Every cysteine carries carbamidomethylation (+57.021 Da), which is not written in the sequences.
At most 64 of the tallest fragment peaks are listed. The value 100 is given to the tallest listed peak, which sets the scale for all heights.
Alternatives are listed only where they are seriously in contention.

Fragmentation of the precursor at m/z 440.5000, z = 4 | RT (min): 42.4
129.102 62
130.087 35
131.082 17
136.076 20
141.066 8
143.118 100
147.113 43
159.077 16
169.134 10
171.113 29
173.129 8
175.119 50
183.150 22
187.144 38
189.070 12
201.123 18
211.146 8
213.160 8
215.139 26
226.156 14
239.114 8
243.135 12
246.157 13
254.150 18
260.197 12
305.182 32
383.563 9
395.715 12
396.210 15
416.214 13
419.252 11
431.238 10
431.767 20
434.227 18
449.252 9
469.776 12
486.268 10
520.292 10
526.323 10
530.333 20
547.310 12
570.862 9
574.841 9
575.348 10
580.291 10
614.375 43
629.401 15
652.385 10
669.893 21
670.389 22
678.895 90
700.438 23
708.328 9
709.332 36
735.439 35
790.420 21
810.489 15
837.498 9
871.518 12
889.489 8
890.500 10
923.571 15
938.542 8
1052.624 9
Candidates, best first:
- MGTIESLRPVKIEGTK (firm)
Modified residues: none
Elemental formula: C76H135N21O24S
Calculated mass: 1757.9710 Da
Precursor error: -0.0 ppm
Intensity explained: 37%
Cleavages seen: 10 of 15
Residues the ladder does not order: M1-G2, L7-R8, P9-K11, G14-T15
Peak annotations:
m/z 147.11: y1
m/z 305.18: y3
m/z 434.23: y4
m/z 547.31: y5
m/z 871.52: y8
m/z 570.86: y10²⁺
m/z 614.38: y11²⁺
m/z 678.90: y12²⁺
m/z 735.44: y13²⁺
m/z 189.07: b2
m/z 129.10: y1-H2O
m/z 130.09: y1-NH3
m/z 416.21: y4-H2O
m/z 669.89: y12-H2O²⁺
m/z 670.39: y12-NH3²⁺
m/z 486.27: int(ESLR)

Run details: Enzyme: trypsin. Setup: Q Exactive, HCD.